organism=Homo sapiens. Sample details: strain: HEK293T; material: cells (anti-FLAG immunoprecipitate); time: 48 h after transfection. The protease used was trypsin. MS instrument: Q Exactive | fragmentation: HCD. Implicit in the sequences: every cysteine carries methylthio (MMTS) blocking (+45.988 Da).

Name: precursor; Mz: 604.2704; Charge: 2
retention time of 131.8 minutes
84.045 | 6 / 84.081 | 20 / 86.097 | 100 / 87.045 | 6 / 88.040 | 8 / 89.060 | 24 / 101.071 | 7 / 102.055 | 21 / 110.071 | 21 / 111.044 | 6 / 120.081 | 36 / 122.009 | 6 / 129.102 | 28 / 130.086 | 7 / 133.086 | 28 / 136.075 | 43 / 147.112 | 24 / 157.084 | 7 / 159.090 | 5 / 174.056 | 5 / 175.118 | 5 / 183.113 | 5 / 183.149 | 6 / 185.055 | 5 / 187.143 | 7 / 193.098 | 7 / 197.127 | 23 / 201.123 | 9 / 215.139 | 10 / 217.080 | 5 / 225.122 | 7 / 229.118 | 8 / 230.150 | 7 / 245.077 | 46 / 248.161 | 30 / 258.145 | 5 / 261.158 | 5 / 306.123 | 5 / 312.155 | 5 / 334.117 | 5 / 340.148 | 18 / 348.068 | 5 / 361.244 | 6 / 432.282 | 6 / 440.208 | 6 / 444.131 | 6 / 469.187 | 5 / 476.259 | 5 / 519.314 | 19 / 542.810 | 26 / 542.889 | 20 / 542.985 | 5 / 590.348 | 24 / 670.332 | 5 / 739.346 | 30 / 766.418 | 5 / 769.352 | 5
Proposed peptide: (pyro)-QLDECASAITK
Probability correct: 99%
Modifications: cyclisation to pyroglutamate on the N-terminus
Formula: C49H82N12O19S2
Calculated monoisotopic mass: 1206.5261 Da
Precursor error: +0.2 ppm
Intensity explained: 50%
Bonds covered: 9 of 10
Residues whose order the peaks leave open: Q1-L2
Assignments: 147.11 (y_1), 248.16 (y_2), 361.24 (y_3), 432.28 (y_4), 519.31 (y_5), 590.35 (y_6), 739.35 (y_7), 225.12 (b_2), 340.15 (b_3), 469.19 (b_4), 129.10 (y_1-H2O), 130.09 (y_1-NH3), 230.15 (y_2-H2O), 84.05 (a_1), 197.13 (a_2), 312.16 (a_3), 84.08 (immonium K-NH3), 86.10 (immonium L/I), 88.04 (immonium D), 101.07 (immonium Q), 102.06 (immonium E)